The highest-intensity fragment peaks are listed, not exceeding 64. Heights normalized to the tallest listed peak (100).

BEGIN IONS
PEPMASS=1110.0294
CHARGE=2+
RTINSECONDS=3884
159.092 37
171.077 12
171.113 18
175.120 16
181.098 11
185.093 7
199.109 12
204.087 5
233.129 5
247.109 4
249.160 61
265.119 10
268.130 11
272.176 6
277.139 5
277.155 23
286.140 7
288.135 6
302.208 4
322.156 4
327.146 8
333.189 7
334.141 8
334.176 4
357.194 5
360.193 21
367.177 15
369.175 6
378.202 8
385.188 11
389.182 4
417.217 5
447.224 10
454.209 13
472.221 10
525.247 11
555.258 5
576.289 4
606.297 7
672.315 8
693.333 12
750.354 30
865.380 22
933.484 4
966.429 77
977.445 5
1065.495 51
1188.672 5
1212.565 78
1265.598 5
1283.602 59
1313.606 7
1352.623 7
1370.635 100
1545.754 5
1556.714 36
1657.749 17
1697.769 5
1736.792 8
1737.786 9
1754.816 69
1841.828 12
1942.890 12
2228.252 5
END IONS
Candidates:
#1 IYTSPTWSAFVTD[+57.0215]SSWSAR [low]
Measured neutral mass: 2218.044 Da
Fragment matches:
y12 1370.635
y10 1212.565
y8 966.429
y15 1754.816
a2 249.160
y11 1283.602
y9 1065.495
imm W 159.092
y13 1556.714
b2 277.155
y7 865.380
b3-H2O 360.193
int(PT-CO) 171.113
y14 1657.749
y1 175.120
int(PTW-H2O) 367.177
int(PT) 199.109
y17 1942.890
y6 693.333
int(PT-H2O) 181.098
int(TSP-H2O) 268.130
int(PTW) 385.188
int(SPTW) 472.221
int(YT) 265.119
b4-H2O 447.224
y15-NH3 1737.786
b3 378.202
y15-H2O 1736.792
int(TSP) 286.140
y5 606.297
y3 333.189
int(SP) 185.093
y12-H2O 1352.623
int(TW) 288.135
y11-H2O 1265.598
int(YT-H2O) 247.109

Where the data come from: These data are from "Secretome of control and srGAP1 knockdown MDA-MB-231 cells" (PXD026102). Source organism: Homo sapiens. Experimental condition: strain: MDA-MB-231; material: conditioned medium (secretome); health: breast cancer; time: 48 h conditioning. Proteins were subjected to digestion with trypsin. The instrument in this experiment was Q Exactive HF.